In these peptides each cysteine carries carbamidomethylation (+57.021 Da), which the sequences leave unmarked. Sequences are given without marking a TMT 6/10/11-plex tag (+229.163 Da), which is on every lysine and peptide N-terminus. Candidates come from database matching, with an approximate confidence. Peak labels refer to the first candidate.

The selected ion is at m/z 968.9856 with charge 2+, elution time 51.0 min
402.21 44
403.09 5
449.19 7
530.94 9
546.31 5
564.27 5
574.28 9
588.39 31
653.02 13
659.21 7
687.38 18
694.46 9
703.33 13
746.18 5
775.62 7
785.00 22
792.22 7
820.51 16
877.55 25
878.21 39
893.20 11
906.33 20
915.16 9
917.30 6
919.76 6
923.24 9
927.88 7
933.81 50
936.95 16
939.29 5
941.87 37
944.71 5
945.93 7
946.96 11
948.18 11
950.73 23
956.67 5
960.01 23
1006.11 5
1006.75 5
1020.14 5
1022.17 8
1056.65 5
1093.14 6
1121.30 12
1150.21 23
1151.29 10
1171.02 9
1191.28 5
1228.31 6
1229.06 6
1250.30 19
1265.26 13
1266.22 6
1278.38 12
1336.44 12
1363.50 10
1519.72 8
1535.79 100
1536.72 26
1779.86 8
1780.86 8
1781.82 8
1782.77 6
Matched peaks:
  574.28 y6+
  687.38 y7+
  917.30 y9+
  1278.38 y12+
  1535.79 y15+
  402.21 b2+
  546.31 b4+
  659.21 b5+
  746.18 b6+
  906.33 b7+
  1020.14 b8+
  1121.30 b9+
  1250.30 b10+
  1363.50 b11+
  1519.72 b13+
  878.21 a7+
  960.01 precursor-H2O++
  403.09 b2+ isotope
  1536.72 y15+ isotope
Putative peptide: GDGSLSCNTEIGVGVSR
Assignment confidence: 0.99
Mods: only the fixed ones
Bond coverage: 10 of 16
Precursor neutral mass: 1935.957 Da
Residues whose order the peaks leave open: G1-D2, G3-S4, G12-V13, G14-R17

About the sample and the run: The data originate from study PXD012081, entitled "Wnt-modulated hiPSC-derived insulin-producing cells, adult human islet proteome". Sample organism: Homo sapiens. The sample: run type: fraction series; material: hiPSC-derived pancreatic endocrine cells and adult pancreatic islets (mixed in TMT pool); extract: basic pH reversed-phase peptide fraction. Protein cleavage by trypsin. Instrument: Orbitrap Fusion; fragmentation: CID. Fragment masses are of low resolution, good to about 0.5 m/z.